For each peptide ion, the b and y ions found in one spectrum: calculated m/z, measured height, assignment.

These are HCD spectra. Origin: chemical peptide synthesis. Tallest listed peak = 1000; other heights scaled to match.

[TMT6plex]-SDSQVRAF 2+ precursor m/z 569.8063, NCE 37
pk 822.410 100 y7
pk 746.388 270 b5
pk 707.383 810 y6
pk 647.320 950 b4
pk 620.352 70 y5
pk 519.261 300 b3
pk 492.293 90 y4
pk 487.267 160 b7++
pk 451.748 1000 b6++
pk 432.229 810 b2
pk 393.224 110 y3
pk 317.202 120 b1
pk 237.123 190 y2
pk 166.086 280 y1

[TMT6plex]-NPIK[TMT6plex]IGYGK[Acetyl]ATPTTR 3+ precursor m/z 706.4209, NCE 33
pk 1206.648 100 y11
pk 1093.564 240 y10
pk 1036.542 120 y9
pk 972.072 200 b14++
pk 921.548 70 b13++
pk 887.525 1000 y14++
pk 873.479 210 y8
pk 822.498 650 b11++
pk 816.457 130 y7
pk 782.456 120 y12++
pk 771.974 310 b10++
pk 736.456 340 b9++
pk 651.403 100 b8++
pk 646.352 180 y6
pk 622.892 310 b7++
pk 575.315 140 y5
pk 554.350 80 b3
pk 541.360 240 b6++
pk 512.850 360 b5++
pk 474.267 220 y4
pk 456.308 460 b4++
pk 437.243 80 y8++
pk 344.213 860 b1
pk 175.119 400 y1

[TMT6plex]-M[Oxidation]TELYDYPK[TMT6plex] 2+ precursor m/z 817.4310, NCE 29
pk 1257.656 110 y8
pk 1161.534 150 b7
pk 1156.609 110 y7
pk 1027.566 110 y6
pk 998.470 620 b6
pk 914.482 140 y5
pk 883.443 70 b5
pk 751.419 130 y4
pk 720.380 110 b4
pk 636.392 1000 y3
pk 607.296 110 b3
pk 478.253 40 b2
pk 473.328 470 y2
pk 377.206 110 b1
pk 376.276 120 y1

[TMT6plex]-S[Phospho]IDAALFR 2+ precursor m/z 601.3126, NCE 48
pk 767.354 30 b5
pk 696.317 70 b4
pk 692.373 70 y6
pk 625.280 120 b3
pk 577.346 550 y5
pk 506.309 70 y4
pk 435.271 70 y3
pk 403.232 10 y7++
pk 397.169 80 b1
pk 322.187 160 y2
pk 175.119 1000 y1

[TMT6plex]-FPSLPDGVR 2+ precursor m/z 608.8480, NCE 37
pk 943.509 100 b7
pk 886.487 280 b6
pk 840.457 650 y8
pk 743.405 40 y7
pk 674.407 250 b4
pk 561.323 120 b3
pk 543.289 80 y5
pk 474.291 20 b2
pk 446.236 10 y4
pk 420.732 10 y8++
pk 377.239 490 b1
pk 331.209 1000 y3
pk 175.119 270 y1

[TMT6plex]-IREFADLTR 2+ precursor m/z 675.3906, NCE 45
pk 1074.615 20 b7
pk 961.530 340 b6
pk 851.426 70 y7
pk 846.503 70 b5
pk 775.466 40 b4
pk 722.383 90 y6
pk 628.398 20 b3
pk 588.335 10 b8++
pk 575.315 50 y5
pk 504.278 60 y4
pk 499.355 80 b2
pk 481.269 510 b6++
pk 423.755 30 b5++
pk 389.251 650 y3
pk 343.254 210 b1
pk 276.167 110 y2
pk 175.119 1000 y1

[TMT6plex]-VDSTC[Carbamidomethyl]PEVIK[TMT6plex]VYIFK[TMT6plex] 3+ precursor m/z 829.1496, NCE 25
pk 1255.818 110 y6
pk 1079.105 410 y14++
pk 1021.592 730 y13++
pk 1018.471 240 b7
pk 982.052 580 b13++
pk 978.076 140 y12++
pk 927.552 140 y11++
pk 925.510 670 b12++
pk 898.560 240 y5
pk 847.536 400 y10++
pk 843.979 1000 b11++
pk 799.492 790 y4
pk 794.444 680 b10++
pk 792.376 290 b5
pk 734.489 330 y8++
pk 684.955 250 y7++
pk 636.428 300 y3
pk 632.345 90 b4
pk 628.413 320 y6++
pk 523.344 300 y2
pk 444.266 630 b2
pk 376.276 480 y1
pk 329.239 260 b1